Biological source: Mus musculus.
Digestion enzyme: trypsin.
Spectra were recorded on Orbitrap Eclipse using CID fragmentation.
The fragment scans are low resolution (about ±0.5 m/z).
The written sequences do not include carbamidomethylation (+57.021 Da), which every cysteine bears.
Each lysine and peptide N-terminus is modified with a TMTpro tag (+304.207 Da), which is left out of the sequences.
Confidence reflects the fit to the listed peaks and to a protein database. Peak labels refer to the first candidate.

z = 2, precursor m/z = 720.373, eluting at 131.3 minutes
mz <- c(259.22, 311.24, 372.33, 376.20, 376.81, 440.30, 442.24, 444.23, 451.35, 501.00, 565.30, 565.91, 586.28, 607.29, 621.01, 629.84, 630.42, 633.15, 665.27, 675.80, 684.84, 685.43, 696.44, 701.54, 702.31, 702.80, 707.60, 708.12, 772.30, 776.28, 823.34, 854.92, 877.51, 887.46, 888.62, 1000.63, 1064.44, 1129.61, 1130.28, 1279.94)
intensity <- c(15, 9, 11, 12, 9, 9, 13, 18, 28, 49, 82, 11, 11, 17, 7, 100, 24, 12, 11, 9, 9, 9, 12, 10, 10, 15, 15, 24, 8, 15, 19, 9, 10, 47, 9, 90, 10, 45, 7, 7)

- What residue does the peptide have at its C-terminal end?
  Y, that is, tyrosine.

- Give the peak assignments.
  311.24 y(2), 376.20 b(1), 440.30 y(3), 586.28 b(3), 887.46 b(5), 888.62 b(5) iso1, 1000.63 b(6), 1064.44 y(8), 1129.61 b(7)

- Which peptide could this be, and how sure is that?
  {"APIDWIEEY": "99%"}